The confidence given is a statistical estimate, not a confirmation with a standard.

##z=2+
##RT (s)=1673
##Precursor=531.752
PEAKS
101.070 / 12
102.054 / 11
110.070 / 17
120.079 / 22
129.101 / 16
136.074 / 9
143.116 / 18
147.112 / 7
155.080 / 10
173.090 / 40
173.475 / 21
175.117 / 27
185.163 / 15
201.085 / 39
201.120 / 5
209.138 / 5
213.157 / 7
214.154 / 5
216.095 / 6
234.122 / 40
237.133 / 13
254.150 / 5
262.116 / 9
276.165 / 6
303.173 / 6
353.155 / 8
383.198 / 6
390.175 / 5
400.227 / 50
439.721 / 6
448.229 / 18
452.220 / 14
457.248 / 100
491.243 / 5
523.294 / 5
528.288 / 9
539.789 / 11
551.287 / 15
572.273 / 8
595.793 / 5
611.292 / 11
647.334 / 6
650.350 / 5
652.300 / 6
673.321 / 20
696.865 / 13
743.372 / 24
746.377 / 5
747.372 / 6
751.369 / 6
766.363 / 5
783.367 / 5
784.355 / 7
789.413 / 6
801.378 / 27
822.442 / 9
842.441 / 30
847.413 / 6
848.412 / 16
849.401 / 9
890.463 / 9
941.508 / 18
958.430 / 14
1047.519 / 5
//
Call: NFQTDPGQR
Assignment confidence: 0.99
Molecular formula: C44H67N15O16; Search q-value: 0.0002; Observed mass: 1061.489 Da; Stretches of unproven order: N1-F2, P6-G7
Labelled peaks: {"175.117": "y1", "303.173": "y2", "457.248": "y4", "572.273": "y5", "673.321": "y6", "801.378": "y7", "262.116": "b2", "390.175": "b3", "783.367": "y7-H2O", "784.355": "y7-NH3", "234.122": "a2", "101.070": "imm(Q)", "120.079": "imm(F)"}

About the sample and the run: organism=Labeo rohita. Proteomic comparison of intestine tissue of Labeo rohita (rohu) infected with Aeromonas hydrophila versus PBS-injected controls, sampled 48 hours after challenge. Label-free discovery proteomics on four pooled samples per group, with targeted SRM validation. Sample conditions: material: intestine tissue; treatment: vehicle (PBS injection); time: 48 hours post infection. Digestion was done with trypsin. Note that the data were acquired on Orbitrap Fusion with HCD fragmentation.